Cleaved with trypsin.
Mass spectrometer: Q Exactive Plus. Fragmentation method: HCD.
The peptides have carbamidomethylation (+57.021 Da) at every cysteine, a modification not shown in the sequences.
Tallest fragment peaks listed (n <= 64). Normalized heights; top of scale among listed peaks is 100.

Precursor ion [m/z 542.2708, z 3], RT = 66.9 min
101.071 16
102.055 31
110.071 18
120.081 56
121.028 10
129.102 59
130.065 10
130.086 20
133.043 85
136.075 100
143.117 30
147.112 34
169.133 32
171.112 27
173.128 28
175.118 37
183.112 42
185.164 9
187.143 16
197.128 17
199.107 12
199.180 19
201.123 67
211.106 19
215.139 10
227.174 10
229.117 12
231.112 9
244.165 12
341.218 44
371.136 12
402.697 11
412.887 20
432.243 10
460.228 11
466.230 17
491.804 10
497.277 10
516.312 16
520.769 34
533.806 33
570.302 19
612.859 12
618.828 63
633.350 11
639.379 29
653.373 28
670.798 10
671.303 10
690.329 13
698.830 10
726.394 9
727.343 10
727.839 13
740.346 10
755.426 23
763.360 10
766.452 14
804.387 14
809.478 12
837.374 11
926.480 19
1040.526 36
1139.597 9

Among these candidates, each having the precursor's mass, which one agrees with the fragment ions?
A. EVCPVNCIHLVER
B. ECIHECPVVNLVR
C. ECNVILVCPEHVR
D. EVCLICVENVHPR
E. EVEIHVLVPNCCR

A, which is EVCPVNCIHLVER. Number of matched b and y ions: 11 for A, 1 for B, 1 for C, 3 for D and 2 for E.

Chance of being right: 99%
Labelled peaks: 175.12 y1 | 516.31 y4 | 653.37 y5 | 766.45 y6 | 926.48 y7 | 1040.53 y8 | 520.77 y8^2 | 1139.60 y9 | 570.30 y9^2 | 618.83 y10^2 | 412.89 y10^3 | 466.23 y11^3 | 229.12 b2 | 690.33 y11-NH3^2 | 211.11 b2-H2O | 371.14 b3-H2O | 102.06 a1 | 201.12 a2 | 110.07 imm(H) | 133.04 imm(C(cam))